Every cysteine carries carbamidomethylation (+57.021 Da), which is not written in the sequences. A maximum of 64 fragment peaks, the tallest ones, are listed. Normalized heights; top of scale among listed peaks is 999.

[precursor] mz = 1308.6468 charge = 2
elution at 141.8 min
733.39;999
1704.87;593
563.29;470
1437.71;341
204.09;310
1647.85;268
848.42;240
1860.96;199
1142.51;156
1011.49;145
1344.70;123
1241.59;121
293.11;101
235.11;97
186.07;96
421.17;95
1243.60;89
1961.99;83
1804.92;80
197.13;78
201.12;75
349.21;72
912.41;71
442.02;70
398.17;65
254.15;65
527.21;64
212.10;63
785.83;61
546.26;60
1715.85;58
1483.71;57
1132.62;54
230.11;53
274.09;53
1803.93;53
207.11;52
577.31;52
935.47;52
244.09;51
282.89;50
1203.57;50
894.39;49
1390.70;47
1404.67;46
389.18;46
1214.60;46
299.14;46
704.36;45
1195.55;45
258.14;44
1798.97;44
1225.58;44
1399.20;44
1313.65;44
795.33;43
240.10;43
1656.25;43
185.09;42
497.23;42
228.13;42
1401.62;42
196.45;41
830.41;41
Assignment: AYYEQTGVGPLPVVMYN(+0.98)GIPYQR, near certain, 99%
Formula: C121H178N28O35S
Theoretical neutral mass: 2615.2730 Da
Mass error: +2.3 ppm
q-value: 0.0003
Protein match: UDP-glucose ceramide glucosyltransferase-like 1 (UGGT1, A0A671YMB6)
Protein positions: 612-634
Species: Sparus aurata
Observed mass: 2615.279 Da
Stretches of unproven order: A1-Y2, P10-L11, P12-V13, M15-Y16, G18-I19, P20-R23
Assignments:
733.39;999 (y6)
1704.87;593 (y15)
563.29;470 (y4)
1437.71;341 (y12)
204.09;310 (?)
1647.85;268 (y14)
848.42;240 (y7)
1860.96;199 (y17)
1142.51;156 (y9)
1011.49;145 (?)
1344.70;123 (?)
1241.59;121 (y10)
293.11;101 (internal-YE)
235.11;97 (b2)
186.07;96 (?)
421.17;95 (internal-YEQ)
1243.60;89 (?)
1961.99;83 (y18)
1804.92;80 (y16 13C)
197.13;78 (internal-PV)
201.12;75 (?)
349.21;72 (?)
912.41;71 (b8)
442.02;70 (?)
398.17;65 (b3)
254.15;65 (internal-VGP)
527.21;64 (b4)
212.10;63 (internal-QT-H2O)
785.83;61 (?)
546.26;60 (y4-NH3)
1715.85;58 (?)
1483.71;57 (?)
1132.62;54 (?)
230.11;53 (internal-QT)
274.09;53 (?)
1803.93;53 (y16)
207.11;52 (a2)
577.31;52 (?)
935.47;52 (?)
244.09;51 (?)
282.89;50 (?)
1203.57;50 (?)
894.39;49 (b8-H2O)
1390.70;47 (?)
1404.67;46 (?)
389.18;46 (internal-PYQ)
1214.60;46 (?)
299.14;46 (?)
704.36;45 (?)
1195.55;45 (?)
258.14;44 (internal-TGV)
1798.97;44 (?)
1225.58;44 (?)
1399.20;44 (?)
1313.65;44 (?)
795.33;43 (b7-H2O)
240.10;43 (?)
1656.25;43 (?)
185.09;42 (?)
497.23;42 (?)
228.13;42 (?)
1401.62;42 (?)
196.45;41 (?)
830.41;41 (?)

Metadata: Taxonomy: Sparus aurata. The sample: material: skin mucus; treatment: hypoxia. Protease for the digest: trypsin. Acquired on Q Exactive.